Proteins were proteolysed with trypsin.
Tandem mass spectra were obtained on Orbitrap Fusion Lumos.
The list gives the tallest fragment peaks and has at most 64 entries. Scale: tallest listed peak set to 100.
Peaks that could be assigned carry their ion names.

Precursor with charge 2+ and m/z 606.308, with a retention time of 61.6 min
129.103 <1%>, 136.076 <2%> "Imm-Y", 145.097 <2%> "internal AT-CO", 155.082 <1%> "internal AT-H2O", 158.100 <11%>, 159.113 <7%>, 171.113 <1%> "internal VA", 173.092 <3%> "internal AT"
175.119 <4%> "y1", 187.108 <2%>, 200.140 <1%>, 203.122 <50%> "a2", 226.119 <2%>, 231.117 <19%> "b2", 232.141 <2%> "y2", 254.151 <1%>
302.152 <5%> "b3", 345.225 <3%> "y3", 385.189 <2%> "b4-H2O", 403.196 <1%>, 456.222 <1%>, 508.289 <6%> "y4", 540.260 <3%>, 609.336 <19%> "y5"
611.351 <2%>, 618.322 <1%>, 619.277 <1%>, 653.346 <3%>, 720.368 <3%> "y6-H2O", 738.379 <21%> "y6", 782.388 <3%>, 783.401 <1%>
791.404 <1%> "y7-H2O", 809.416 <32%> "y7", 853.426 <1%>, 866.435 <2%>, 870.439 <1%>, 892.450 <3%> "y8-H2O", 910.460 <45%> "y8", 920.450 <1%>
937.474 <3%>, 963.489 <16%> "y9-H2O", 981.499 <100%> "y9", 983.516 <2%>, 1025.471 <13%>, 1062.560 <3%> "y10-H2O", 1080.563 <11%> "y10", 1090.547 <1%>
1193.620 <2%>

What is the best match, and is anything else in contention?
MVATAETYLGR (near certain)
Probable second peptide in the scan: SVDGAEIMYAR/2 at m/z 606.29, with b2 187.108, y4 540.260, y5 653.346, y6 782.388, y7 853.426, y9 1025.471